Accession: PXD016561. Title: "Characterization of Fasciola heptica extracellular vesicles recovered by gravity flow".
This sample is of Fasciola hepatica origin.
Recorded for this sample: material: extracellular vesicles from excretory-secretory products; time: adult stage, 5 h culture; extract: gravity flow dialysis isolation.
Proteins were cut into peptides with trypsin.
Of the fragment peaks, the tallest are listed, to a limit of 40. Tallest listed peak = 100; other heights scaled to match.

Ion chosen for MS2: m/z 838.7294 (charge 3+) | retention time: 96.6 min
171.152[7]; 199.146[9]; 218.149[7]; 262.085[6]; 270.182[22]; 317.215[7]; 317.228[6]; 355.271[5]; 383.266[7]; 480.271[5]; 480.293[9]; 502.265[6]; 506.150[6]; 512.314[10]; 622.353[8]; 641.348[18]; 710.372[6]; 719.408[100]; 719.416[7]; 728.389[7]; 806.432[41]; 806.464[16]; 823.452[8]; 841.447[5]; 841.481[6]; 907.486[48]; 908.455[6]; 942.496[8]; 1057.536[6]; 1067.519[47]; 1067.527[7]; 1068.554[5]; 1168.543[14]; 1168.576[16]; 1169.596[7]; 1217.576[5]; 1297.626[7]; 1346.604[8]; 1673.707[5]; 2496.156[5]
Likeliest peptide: VVALEESLTDC[+57.0215]ETC[+57.0215]TSPAAYVAK
Match confidence: confident
PTMs: carbamidomethylation on C11 and carbamidomethylation on C14; Share of listed intensity explained: 82%; Bonds covered: 18 of 22; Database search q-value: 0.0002; Protein: ATP-binding cassette sub-family D member 4 (D915_008838, A0A4E0R2E0)
Peak assignments:
171.152[7] a2; 199.146[9] b2; 218.149[7] y2; 262.085[6] internal TC[+57.0215]; 270.182[22] b3; 317.215[7] y3; 317.228[6] ?; 355.271[5] a4; 383.266[7] b4; 480.271[5] ?; 480.293[9] ?; 502.265[6] internal PAAYV; 506.150[6] ?; 512.314[10] b5; 622.353[8] y6; 641.348[18] b6; 710.372[6] b7-H2O; 719.408[100] y7; 719.416[7] ?; 728.389[7] b7; 806.432[41] y8; 806.464[16] ?; 823.452[8] b8-H2O; 841.447[5] ?; 841.481[6] b8; 907.486[48] y9; 908.455[6] ?; 942.496[8] b9; 1057.536[6] b10; 1067.519[47] y10; 1067.527[7] ?; 1068.554[5] ?; 1168.543[14] ?; 1168.576[16] y11; 1169.596[7] ?; 1217.576[5] b11; 1297.626[7] y12; 1346.604[8] b12; 1673.707[5] y15; 2496.156[5] ?